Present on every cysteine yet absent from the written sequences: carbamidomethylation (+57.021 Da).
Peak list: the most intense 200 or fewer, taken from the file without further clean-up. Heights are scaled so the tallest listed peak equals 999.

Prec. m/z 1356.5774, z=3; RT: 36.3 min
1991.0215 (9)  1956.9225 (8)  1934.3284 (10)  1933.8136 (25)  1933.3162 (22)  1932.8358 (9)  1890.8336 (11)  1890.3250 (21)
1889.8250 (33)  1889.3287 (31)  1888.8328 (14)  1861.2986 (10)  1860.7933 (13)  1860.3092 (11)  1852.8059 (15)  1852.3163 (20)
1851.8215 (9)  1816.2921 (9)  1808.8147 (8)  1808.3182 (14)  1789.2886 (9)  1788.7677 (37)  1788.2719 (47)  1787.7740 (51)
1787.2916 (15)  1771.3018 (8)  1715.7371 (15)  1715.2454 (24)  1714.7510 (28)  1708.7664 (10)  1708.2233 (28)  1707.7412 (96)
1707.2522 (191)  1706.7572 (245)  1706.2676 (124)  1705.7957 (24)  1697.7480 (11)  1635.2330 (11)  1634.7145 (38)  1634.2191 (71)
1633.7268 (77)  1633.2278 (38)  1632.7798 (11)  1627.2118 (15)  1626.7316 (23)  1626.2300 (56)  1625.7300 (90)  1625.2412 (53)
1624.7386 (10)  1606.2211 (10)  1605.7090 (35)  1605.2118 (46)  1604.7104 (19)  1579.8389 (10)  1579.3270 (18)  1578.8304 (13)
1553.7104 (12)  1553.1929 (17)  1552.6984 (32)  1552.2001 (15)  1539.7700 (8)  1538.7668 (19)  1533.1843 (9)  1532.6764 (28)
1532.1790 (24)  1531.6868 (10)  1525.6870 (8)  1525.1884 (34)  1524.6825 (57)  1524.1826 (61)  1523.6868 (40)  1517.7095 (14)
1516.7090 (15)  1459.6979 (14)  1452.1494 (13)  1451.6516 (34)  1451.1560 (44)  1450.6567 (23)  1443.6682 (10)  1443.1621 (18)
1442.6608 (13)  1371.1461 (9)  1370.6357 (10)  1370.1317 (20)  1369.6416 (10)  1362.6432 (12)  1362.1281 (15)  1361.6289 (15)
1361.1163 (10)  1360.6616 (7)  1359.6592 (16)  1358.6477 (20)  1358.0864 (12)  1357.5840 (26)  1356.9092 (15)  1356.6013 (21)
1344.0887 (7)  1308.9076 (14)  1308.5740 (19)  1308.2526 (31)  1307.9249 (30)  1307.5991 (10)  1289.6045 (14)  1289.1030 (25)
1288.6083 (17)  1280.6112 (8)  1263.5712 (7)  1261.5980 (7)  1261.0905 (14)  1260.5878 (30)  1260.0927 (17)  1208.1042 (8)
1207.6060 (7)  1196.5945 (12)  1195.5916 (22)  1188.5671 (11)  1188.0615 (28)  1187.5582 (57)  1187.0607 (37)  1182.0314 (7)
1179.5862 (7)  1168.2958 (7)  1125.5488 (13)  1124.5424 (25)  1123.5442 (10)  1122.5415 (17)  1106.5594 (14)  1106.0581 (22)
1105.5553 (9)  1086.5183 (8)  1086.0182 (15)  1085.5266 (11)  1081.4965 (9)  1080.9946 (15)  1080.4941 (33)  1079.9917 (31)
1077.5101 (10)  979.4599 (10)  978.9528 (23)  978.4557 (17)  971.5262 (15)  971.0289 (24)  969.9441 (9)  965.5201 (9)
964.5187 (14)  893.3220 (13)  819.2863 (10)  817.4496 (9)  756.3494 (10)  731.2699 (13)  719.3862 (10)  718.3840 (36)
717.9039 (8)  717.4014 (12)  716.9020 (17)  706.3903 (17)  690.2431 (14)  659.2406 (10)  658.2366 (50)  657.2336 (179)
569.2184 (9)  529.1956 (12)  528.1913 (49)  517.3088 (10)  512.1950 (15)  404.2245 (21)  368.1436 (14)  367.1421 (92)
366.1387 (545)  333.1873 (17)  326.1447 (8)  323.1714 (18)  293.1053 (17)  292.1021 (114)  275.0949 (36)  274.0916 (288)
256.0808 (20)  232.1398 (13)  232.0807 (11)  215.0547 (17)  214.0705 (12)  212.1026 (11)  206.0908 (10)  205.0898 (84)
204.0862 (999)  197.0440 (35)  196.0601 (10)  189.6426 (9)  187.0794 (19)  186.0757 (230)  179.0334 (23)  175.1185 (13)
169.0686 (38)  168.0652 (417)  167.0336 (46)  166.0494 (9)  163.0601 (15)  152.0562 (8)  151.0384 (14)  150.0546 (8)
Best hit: ITPNNN[+1897.6821]GTYACFVSNLATGR 90%
PTMs: an N-glycan of composition HexNAc4Hex4Fuc1NeuAc1 on N6 | Chemical formula: C165H263N33O83S | Intensity explained: 55% | Measured neutral mass: 4066.710 Da | Order not shown by the fragments: I1-T2, P3-N6, F12-V13, S14-N15
Peak annotations: 168.07: HexNAc-2H2O oxonium, 169.07: HexNAc-2H2O oxonium iso1, 175.12: y1, 186.08: HexNAc-H2O oxonium, 187.08: HexNAc-H2O oxonium iso1, 204.09: HexNAc oxonium, 205.09: HexNAc oxonium iso1, 206.09: HexNAc oxonium iso2, 212.10: int. PN, 232.14: y2, 274.09: NeuAc-H2O oxonium, 275.09: NeuAc-H2O oxonium iso1, 292.10: NeuAc oxonium, 293.11: NeuAc oxonium iso1, 326.14: int. PNN, 333.19: y3, 366.14: HexHexNAc oxonium, 367.14: HexHexNAc oxonium iso1, 368.14: HexHexNAc oxonium iso2, 404.22: y4, 512.20: HexHexNAcFuc oxonium, 517.31: y5, 528.19: Hex2HexNAc oxonium, 529.20: Hex2HexNAc oxonium iso1, 657.23: HexHexNAcNeuAc oxonium, 658.24: HexHexNAcNeuAc oxonium iso1, 659.24: HexHexNAcNeuAc oxonium iso2, 718.38: y7, 719.39: y7 iso1, 964.52: y9, 965.52: y9 iso1, 978.46: y18 2+, 978.95: y18 2+ iso1, 979.46: y18 2+ iso2, 1085.53: Y0 2+, 1124.54: y10, 1125.55: y10 iso1, 1187.06: Y1 2+, 1187.56: Y1 2+ iso1, 1188.06: Y1 2+ iso2, 1188.57: Y1 2+ iso3, 1195.59: y11, 1196.59: y11 iso1, 1260.09: Y1+Fuc 2+, 1260.59: Y1+Fuc 2+ iso1, 1261.09: Y1+Fuc 2+ iso2, 1261.60: Y1+Fuc 2+ iso3, 1288.61: Y2 2+, 1289.10: Y2 2+ iso1, 1289.60: Y2 2+ iso2, 1358.65: y12, 1359.66: y12 iso1, 1360.66: y12 iso2, 1442.66: y13-NH3, 1443.67: y13-NH3 iso1, 1450.66: Y4 2+, 1451.16: Y4 2+ iso1, 1451.65: Y4 2+ iso2, 1452.15: Y4 2+ iso3, 1459.70: y13, 1516.71: y14, 1517.71: y14 iso1

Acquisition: The digesting enzyme was trypsin. Fragment ions were generated by HCD.